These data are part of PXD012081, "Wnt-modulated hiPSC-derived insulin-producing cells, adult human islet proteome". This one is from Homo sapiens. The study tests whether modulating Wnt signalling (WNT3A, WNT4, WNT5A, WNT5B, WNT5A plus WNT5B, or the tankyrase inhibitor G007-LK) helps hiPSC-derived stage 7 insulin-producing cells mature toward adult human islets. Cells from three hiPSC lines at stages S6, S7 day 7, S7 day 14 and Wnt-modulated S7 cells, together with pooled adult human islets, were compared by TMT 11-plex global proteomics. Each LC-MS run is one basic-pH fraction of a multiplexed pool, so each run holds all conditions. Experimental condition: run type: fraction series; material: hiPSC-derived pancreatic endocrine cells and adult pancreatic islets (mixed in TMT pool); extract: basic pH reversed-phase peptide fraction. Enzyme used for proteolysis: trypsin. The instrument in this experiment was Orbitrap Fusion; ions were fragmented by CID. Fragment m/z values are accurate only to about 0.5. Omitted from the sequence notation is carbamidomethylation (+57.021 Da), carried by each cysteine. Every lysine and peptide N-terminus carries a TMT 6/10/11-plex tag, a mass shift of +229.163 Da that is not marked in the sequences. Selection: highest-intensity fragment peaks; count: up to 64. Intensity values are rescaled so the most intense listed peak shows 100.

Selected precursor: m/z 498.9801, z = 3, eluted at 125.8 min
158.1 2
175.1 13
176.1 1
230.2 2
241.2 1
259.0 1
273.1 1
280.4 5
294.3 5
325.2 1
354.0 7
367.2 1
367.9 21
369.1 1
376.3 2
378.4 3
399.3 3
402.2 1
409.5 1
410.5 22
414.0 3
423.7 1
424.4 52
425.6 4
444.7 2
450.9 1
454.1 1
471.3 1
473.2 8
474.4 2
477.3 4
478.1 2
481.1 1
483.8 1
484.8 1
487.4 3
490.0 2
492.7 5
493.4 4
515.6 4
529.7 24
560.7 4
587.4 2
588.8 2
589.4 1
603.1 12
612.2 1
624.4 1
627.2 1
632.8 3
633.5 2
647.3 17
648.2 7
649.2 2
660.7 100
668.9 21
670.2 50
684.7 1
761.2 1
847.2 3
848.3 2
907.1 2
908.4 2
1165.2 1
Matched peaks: 376.3 (y1 +K) | 647.3 (y4 +SPS) | 294.3 (b1++ +K) | 367.9 (b2++ +F) | 424.4 (b3++ +N) | 648.2 (y4 M+1)
Suggested sequence: KFNSPSK
Conf.: 95%
Monoisotopic mass: 1493.9174 Da
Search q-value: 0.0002
From protein: Protein Mdm4 (MDM4, O15151)
Species: Homo sapiens
Precursor neutral mass: 1493.918 Da
Residues the ladder does not order: S4-S6